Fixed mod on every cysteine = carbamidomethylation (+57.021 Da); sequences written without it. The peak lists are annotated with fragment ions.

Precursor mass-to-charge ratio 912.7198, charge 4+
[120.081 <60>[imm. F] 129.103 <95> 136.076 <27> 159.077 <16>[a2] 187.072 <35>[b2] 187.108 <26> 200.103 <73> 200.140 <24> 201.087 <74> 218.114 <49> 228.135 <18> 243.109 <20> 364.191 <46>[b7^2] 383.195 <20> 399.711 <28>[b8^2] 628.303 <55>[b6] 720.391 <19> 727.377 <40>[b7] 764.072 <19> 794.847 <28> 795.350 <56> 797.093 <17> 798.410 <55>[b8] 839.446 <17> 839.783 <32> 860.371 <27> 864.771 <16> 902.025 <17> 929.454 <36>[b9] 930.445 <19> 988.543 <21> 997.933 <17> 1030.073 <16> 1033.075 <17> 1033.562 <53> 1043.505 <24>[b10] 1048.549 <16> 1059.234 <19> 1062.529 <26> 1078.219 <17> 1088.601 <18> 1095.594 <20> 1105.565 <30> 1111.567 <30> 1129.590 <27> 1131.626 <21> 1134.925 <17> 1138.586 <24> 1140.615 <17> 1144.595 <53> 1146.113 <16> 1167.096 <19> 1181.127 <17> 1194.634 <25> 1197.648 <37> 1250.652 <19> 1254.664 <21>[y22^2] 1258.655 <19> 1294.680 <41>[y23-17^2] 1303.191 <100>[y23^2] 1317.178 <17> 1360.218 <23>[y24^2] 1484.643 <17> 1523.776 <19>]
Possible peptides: {"DAAKNQVAMNPTNTVFDAKRLIGRRFDDAVVQS": 0.60, "none of these": 0.40}
Observed mass: 3646.850 Da

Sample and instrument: Digestion: Asp-N. Instrument and fragmentation method: Orbitrap Exploris 480, HCD.